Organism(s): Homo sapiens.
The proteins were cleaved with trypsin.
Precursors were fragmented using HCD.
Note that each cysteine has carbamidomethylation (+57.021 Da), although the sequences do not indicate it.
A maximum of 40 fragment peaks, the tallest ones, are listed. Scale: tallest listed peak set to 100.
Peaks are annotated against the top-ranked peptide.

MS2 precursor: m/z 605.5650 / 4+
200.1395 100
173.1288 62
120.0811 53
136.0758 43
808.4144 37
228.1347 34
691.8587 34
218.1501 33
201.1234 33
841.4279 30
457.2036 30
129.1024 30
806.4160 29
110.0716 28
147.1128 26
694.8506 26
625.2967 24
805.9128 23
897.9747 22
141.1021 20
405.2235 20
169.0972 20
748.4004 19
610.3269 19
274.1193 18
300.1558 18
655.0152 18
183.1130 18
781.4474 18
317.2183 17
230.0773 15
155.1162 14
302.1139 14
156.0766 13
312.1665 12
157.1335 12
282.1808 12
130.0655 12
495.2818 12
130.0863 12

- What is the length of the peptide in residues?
  Number of residues: 22.

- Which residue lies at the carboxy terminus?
  Lysine (K)

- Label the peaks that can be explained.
  imm H 110.0716 | y1-H2O 129.1024 | y1-NH3 130.0863 | imm Y 136.0758 | internal-PA-CO 141.1021 | y1 147.1128 | internal-PA 169.0972 | a2 200.1395 | y2-NH3 201.1234 | y2 218.1501 | b2 228.1347 | internal-DN 230.0773 | internal-PAL 282.1808 | internal-LAD 300.1558 | y3 317.2183 | b4 457.2036 | y9++ 495.2818 | y11++ 610.3269 | b6 625.2967 | y18+++ 655.0152 | y12++ 691.8587 | y13++ 748.4004 | y14++ 805.9128 | y14++ iso1 806.4160 | y15++ 841.4279 | y16++ 897.9747

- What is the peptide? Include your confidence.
    NIDNPALADIYTEHAHQ[+0.9840]VVVAK: very high, 99%

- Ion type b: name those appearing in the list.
  b2, b4 and b6.